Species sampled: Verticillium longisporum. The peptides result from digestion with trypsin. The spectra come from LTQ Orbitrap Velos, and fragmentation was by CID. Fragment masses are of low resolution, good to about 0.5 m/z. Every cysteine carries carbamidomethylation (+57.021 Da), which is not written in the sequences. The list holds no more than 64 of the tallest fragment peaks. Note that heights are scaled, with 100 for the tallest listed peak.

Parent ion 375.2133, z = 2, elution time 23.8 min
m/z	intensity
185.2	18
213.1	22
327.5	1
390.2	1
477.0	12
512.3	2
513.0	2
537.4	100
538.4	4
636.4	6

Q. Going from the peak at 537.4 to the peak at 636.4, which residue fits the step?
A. The distance between the peaks is 99.0, which fits the residue mass of valine (V), 99.1.

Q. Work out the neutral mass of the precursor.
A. The m/z less the proton mass (1.00728), all multiplied by 2, is 748.412 Da.

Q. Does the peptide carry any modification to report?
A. Negative.

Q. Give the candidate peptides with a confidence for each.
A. IVFDGAK (confidence 99%)

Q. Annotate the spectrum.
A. 185.2 a2+ | 213.1 b2+ | 390.2 y4+ | 537.4 y5+ | 538.4 y5+ isotope | 636.4 y6+